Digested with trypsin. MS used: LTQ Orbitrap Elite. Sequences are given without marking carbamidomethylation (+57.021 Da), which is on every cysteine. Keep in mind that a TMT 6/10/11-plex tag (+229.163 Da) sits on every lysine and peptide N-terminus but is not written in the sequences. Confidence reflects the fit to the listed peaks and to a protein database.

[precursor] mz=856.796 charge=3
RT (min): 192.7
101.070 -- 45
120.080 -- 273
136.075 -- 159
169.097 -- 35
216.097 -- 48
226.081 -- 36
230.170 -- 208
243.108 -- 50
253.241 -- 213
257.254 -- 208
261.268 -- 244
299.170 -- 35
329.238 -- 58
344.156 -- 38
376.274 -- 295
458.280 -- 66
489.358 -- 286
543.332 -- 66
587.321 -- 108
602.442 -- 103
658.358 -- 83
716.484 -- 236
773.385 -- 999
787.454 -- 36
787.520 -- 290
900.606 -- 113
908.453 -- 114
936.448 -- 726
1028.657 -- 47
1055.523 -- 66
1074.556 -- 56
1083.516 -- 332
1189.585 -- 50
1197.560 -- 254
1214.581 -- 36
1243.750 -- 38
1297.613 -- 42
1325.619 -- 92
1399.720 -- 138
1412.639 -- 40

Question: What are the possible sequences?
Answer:
  VEEAN[Deamidated]YFNQSQQLANLLK - 0.99

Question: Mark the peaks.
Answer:
376.274: y1+ +K
489.358: y2+ +L
602.442: y3+ +L
716.484: y4+ +N
787.520: y5+ +A
900.606: y6+ +L
1028.657: y7+ +Q
1243.750: y9+ +SQ
329.238: b1+ +V
458.280: b2+ +E
587.321: b3+ +E
658.358: b4+ +A
773.385: b5+ +N[Deamidated]
936.448: b6+ +Y
1083.516: b7+ +F
1197.560: b8+ +N
1325.619: b9+ +Q
1412.639: b10+ +S
908.453: a6+
1055.523: a7+
1297.613: a9+
216.097: int QS
243.108: int NQ
299.170: int LAN
344.156: int QSQ
101.070: imm Q
120.080: imm F
136.075: imm Y
230.170: whole tag